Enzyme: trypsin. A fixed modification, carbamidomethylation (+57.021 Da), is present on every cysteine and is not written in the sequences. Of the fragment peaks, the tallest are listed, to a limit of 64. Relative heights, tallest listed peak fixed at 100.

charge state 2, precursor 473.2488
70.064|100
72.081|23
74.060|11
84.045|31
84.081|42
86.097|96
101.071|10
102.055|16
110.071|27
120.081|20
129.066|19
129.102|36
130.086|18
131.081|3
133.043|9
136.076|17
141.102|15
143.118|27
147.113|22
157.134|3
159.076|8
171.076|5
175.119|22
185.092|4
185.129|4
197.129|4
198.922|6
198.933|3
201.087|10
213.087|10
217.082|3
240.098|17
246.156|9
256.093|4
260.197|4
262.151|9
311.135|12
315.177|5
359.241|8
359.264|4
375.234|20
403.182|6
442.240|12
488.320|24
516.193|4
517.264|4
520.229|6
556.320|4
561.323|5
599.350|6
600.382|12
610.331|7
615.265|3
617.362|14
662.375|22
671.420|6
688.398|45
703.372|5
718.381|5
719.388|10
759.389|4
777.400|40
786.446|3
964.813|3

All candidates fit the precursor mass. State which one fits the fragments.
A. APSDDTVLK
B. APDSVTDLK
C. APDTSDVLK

Candidate C, APDTSDVLK.

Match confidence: 0.99
Fragment annotation: {"147.113": "y1", "260.197": "y2", "359.264": "y3", "561.323": "y5", "662.375": "y6", "777.400": "y7", "129.102": "y1-H2O", "130.086": "y1-NH3", "759.389": "y7-H2O", "141.102": "a2", "403.182": "int. TSDV", "516.193": "int. PDTSD", "615.265": "int. PDTSDV", "70.064": "imm P", "72.081": "imm V", "74.060": "imm T", "84.081": "imm K-NH3", "86.097": "imm L/I"}